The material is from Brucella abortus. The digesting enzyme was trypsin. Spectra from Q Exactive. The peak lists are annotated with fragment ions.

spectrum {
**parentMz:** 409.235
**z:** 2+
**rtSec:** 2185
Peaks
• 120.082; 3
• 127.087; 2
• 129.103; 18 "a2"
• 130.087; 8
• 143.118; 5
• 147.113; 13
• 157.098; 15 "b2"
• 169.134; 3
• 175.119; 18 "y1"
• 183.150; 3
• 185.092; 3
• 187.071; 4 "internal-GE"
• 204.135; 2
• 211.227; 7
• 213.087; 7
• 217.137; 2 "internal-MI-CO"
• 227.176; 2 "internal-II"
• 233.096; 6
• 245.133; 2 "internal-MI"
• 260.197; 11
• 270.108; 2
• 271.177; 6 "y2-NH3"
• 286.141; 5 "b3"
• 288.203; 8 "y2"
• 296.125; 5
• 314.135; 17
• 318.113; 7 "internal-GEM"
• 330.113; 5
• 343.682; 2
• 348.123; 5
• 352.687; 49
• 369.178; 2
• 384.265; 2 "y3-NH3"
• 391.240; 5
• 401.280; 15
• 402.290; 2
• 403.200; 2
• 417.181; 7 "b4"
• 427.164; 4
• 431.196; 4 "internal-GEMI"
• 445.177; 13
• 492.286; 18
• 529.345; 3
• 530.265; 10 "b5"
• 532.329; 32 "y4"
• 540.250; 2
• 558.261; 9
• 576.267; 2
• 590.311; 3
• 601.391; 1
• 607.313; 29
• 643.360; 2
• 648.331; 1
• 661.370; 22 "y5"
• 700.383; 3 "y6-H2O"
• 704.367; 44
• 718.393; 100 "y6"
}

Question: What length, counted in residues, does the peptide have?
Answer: 7 amino acid residues.

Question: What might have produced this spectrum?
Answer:
1. VGEMIIR (high)

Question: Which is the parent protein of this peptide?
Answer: Urease subunit alpha 1 (ureC1, Q93T81), residues 369 to 375.

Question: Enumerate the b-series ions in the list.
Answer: b2, b3, b4 and b5.

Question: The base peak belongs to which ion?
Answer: The peak at m/z 718.393 is the ion y6, which here means the last 6 residues (GEMIIR), charge 1+.

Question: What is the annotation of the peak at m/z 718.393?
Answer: The peak at m/z 718.393 belongs to y6, i.e. the last 6 residues (GEMIIR), charge 1+.